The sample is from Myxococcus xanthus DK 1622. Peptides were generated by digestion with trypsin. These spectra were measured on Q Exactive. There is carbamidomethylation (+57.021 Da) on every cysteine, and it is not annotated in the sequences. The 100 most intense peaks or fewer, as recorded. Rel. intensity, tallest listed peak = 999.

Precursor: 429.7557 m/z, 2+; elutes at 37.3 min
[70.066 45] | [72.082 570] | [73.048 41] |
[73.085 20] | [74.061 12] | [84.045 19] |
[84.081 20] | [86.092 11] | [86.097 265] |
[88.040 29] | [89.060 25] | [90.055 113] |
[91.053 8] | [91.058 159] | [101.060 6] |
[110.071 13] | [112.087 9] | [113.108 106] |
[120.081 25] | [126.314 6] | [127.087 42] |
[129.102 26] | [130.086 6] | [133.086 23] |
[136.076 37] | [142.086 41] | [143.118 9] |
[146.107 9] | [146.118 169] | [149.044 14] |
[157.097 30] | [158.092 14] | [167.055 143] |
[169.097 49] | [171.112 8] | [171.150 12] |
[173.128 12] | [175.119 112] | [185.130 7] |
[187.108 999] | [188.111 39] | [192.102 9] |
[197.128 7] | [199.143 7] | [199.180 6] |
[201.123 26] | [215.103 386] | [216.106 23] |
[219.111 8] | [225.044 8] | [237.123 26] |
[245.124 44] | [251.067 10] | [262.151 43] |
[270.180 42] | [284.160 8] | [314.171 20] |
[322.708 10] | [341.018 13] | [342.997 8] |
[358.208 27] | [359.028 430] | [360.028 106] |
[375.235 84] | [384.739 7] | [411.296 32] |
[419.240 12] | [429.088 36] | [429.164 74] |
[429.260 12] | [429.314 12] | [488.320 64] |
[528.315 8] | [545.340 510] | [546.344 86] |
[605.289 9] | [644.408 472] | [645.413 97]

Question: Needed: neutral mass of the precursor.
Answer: 857.497 Da, which is the difference m/z − 1.00728 multiplied by 2.

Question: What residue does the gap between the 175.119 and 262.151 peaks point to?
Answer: Observed 87.032, residue mass 87.032, matched to serine (S).

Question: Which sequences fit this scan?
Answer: DVVGLLSR
P(correct): 99%

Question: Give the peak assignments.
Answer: y1+ = 175.119 | y2+ = 262.151 | y3+ = 375.235 | y4+ = 488.320 | y5+ = 545.340 | y6+ = 644.408 | y6++ = 322.708 | b2+ = 215.103 | b3+ = 314.171 | y1-NH3+ = 158.092 | y2-NH3+ = 245.124 | y3-NH3+ = 358.208 | y5-NH3+ = 528.315 | a1+ = 88.040 | a2+ = 187.108 | internal-VG-CO = 129.102 | internal-GL-CO = 143.118 | internal-VG = 157.097 | internal-GL = 171.112 | internal-VV-CO = 171.150 | internal-LS-CO = 173.128 | internal-VV = 199.143 | internal-LS = 201.123 | internal-VGL = 270.180 | Imm-V = 72.082 | Imm-L/I = 86.097 | Imm-R-NH3 = 112.087 | Imm-V M+1 = 73.085 | a2+ M+1 = 188.111 | b2+ M+1 = 216.106 | y5+ M+1 = 546.344 | y6+ M+1 = 645.413

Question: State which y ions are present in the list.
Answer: y1, y2, y3, y4, y5 and y6.

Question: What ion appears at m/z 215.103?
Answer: m/z 215.103 corresponds to b2+, i.e. the first 2 residues (DV), charge 1+.

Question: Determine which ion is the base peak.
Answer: The ion at m/z 187.108 is a2+, corresponding to the first 2 residues (DV), charge 1+, minus CO.

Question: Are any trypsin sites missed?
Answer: No missed sites.